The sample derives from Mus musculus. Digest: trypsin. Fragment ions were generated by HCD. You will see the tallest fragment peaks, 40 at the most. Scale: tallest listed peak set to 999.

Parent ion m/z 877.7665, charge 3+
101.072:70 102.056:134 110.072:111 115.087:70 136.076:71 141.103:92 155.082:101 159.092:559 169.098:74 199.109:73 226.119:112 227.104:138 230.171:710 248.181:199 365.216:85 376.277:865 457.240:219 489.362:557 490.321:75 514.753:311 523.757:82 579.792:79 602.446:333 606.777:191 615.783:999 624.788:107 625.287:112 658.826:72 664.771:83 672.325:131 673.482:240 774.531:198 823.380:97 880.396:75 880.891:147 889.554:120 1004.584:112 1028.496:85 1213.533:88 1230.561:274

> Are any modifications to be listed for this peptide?
Yes, a TMT 6/10/11-plex tag on the N-terminus, phosphorylation on S6 and a TMT 6/10/11-plex tag on K19.

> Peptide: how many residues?
Its length is 19 residues.

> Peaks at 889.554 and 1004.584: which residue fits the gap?
The match is aspartate (D): gap 115.030, residue mass 115.027.

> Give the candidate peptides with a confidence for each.
[TMT6plex]-RGTGQS[Phospho]DDSDIWDDTALIK[TMT6plex]
P(correct): 0.95
Not ruled out: none

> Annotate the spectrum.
{"615.783": "b10-H3PO4++", "376.277": "y1", "230.171": "whole tag", "159.092": "W immonium", "489.362": "y2", "602.446": "y3", "514.753": "b8-H3PO4++", "1230.561": "b10-H3PO4", "673.482": "y4", "457.240": "b7-H3PO4++", "774.531": "y5", "880.891": "b14-H3PO4++ iso1", "672.325": "b11-H3PO4++", "889.554": "y6", "1004.584": "y7", "1028.496": "b8-H3PO4", "365.216": "b5++", "664.771": "b10++", "880.396": "b14-H3PO4++", "101.072": "Q immonium"}

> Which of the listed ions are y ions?
y1, y2, y3, y4, y5, y6 and y7.

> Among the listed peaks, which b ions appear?
b5 and b10.